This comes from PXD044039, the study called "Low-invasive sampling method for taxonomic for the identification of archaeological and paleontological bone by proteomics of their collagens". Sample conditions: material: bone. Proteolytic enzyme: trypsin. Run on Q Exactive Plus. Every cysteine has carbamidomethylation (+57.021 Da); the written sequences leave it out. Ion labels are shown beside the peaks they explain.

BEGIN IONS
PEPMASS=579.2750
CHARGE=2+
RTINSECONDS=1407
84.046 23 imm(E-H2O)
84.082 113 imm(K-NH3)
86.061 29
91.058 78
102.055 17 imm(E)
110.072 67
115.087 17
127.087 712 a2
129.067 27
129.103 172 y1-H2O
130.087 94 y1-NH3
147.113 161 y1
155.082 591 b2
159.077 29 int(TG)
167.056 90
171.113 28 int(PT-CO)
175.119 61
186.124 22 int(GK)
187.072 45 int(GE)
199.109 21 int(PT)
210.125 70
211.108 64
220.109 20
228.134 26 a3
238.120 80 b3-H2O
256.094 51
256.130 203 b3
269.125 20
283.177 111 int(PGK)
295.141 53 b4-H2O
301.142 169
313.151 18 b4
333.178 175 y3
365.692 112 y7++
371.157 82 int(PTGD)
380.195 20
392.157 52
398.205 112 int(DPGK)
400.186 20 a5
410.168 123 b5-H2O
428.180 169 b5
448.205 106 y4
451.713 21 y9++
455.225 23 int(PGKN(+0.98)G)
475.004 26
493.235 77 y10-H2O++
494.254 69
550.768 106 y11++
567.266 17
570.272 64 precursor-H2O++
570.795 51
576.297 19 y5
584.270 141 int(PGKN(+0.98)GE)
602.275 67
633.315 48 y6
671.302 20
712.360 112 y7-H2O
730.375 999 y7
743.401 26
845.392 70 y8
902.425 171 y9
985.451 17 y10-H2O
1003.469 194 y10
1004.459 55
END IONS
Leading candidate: GPTGDPGKN(+0.98)GEK, probability 99%
Chemical formula: C47H76N14O20; Share of listed intensity explained: 82%; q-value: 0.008; Observed mass: 1156.535 Da; Order taken from the database: G10-E11